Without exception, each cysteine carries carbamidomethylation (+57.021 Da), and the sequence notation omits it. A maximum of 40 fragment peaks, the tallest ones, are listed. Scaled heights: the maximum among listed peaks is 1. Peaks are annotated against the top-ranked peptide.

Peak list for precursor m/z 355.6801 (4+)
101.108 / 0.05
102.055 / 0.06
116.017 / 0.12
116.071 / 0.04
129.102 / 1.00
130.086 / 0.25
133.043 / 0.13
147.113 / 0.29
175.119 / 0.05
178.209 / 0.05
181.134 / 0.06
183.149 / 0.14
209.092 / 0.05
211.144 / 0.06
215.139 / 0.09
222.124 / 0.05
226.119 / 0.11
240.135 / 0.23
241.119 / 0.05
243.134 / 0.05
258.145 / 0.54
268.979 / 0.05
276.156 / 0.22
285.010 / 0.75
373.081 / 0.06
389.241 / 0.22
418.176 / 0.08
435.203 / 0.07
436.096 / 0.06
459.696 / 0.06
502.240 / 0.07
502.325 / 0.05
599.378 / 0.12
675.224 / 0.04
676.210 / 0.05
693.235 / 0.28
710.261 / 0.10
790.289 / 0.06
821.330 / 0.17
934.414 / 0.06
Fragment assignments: y1+ (147.113), y2+ (276.156), y3+ (389.241), y4+ (502.325), y5+ (599.378), b2+ (258.145), b3+ (418.176), b5+ (693.235), b6+ (821.330), b7++ (459.696), y1-H2O+ (129.102), y1-NH3+ (130.086), b2-H2O+ (240.135), b2-NH3+ (241.119), b5-H2O+ (675.224), b5-NH3+ (676.210), a1+ (101.108), int PL-CO (183.149), int PL (211.144), int LE-CO (215.139), int LE (243.134), int CCD (436.096), imm(E) (102.055), imm(C(cam)) (133.043)
ID: KECCDKPLLEK
Certainty: very high, 99%
PTMs: only the fixed ones | Precursor error: +1.1 ppm

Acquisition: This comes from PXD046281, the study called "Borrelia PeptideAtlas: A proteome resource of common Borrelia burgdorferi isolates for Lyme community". Organism of origin: Borreliella burgdorferi. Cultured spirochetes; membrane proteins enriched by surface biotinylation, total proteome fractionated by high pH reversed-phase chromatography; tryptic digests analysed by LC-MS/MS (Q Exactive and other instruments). Sample details: run type: fraction series; strain: B31-5A4; extract: total proteome, high pH reversed-phase fractionation; fraction: fraction 11.